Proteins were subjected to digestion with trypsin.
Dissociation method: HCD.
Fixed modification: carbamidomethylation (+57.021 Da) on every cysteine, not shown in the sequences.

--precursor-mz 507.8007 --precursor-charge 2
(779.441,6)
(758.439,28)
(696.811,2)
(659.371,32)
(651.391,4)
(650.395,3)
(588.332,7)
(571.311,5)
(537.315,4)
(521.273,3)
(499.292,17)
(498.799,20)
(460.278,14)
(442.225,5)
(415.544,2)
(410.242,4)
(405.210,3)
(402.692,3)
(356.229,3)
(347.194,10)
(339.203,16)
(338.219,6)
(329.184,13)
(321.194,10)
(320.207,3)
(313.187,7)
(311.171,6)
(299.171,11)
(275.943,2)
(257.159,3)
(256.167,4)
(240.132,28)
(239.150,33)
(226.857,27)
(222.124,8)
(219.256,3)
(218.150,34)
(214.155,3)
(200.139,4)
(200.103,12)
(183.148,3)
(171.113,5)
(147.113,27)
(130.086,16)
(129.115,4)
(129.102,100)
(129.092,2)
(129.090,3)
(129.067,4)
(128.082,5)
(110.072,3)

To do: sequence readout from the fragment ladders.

With a charge of 2+, the precursor at m/z 507.8007 amounts to 1013.587 Da as a neutral molecule.

y series, C-terminal residue first, counted from water plus a proton (19.018):
y1 147.113: +128.095 = K
y2 218.150: +71.037 = A
y3 347.194: +129.044 = E
y4 460.278: +113.084 = L/I
y5 588.332: +128.054 = Q
y6 659.371: +71.039 = A
y7 758.439: +99.068 = V
Difference between MH+ and the last y ion: 256.16 = tentatively K + Q, order unknown

Starting from a proton (1.007), the b series reads from the N-terminus:
b2 257.159: +256.152 = tentatively K + Q, order unknown
b3 356.229: +99.070 = V

The steps fix <gap 256.152>VAQLEAK, where a mass stands for residues that they leave open. Leu and Ile weigh the same, so both are written L.

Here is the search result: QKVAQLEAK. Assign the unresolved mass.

- QK: calculated 256.154, observed 256.152
Its calculated mass is 1013.587 Da, and the precursor gives 1013.587.

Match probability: 99%
Peak labels: y1 = 147.113 | y2 = 218.150 | y3 = 347.194 | y4 = 460.278 | y5 = 588.332 | y6 = 659.371 | y7 = 758.439 | b2 = 257.159 | b3 = 356.229 | y1-H2O = 129.102 | y1-NH3 = 130.086 | y2-H2O = 200.139 | y3-H2O = 329.184 | y5-NH3 = 571.311 | b2-H2O = 239.150 | b2-NH3 = 240.132 | b3-H2O = 338.219 | b3-NH3 = 339.203 | b4-NH3 = 410.242 | b5-H2O = 537.315 | b6-H2O = 650.395 | b7-H2O = 779.441 | p-H2O 2+ = 498.799 | p-NH3 2+ = 499.292 | internal-VA = 171.113 | internal-AQ = 200.103 | internal-VAQ = 299.171 | internal-AQL = 313.187